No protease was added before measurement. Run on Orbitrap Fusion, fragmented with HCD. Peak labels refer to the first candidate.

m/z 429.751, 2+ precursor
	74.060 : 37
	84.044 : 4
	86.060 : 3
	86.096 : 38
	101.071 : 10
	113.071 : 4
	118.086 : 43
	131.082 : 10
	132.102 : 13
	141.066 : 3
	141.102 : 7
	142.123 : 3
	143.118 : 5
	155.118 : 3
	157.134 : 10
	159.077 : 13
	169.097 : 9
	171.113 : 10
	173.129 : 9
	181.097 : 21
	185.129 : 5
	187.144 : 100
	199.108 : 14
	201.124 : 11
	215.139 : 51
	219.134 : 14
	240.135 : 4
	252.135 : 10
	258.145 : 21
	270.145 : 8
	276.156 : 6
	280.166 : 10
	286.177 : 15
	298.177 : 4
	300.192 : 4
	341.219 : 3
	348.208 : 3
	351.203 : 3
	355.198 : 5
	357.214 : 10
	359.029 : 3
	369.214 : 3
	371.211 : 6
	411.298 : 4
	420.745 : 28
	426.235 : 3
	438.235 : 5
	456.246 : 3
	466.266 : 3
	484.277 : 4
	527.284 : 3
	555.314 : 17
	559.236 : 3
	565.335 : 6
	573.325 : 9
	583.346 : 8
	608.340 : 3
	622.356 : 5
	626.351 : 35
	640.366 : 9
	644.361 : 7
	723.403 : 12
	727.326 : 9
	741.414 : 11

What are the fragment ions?
a1 at 74.060, immonium L/I at 86.096, y1 at 118.086, internal GT-CO at 131.082, internal GT-H2O at 141.066, internal AP-CO at 141.102, internal LA-CO at 157.134, internal GT at 159.077, internal AP at 169.097, internal PT-CO at 171.113, internal PT-H2O at 181.097, internal LA at 185.129, a2 at 187.144, internal PT at 199.108, y2-H2O at 201.124, b2 at 215.139, y2 at 219.134, internal APT-H2O at 252.135, y3-H2O at 258.145, internal APT at 270.145, y3 at 276.156, internal PTV-H2O at 280.166, b3 at 286.177, internal PTV at 298.177, internal PTVG at 355.198, y4-H2O at 357.214, internal APTV at 369.214, prec-H2O 2+ at 420.745, internal PTVGT at 456.246, b5-H2O at 466.266, b5 at 484.277, y6-H2O at 555.314, b6-H2O at 565.335, y6 at 573.325, b6 at 583.346, b7-H2O at 622.356, y7-H2O at 626.351, b7 at 640.366, y7 at 644.361, b8-H2O at 723.403, b8 at 741.414

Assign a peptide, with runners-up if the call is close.
TLAPTVGTV - 99%

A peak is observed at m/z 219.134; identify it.
Ion y2 is the peak at m/z 219.134: the last 2 residues (TV), charge 1+.

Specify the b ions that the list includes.
b2, b3, b5, b6, b7 and b8.

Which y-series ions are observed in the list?
y1, y2, y3, y6 and y7.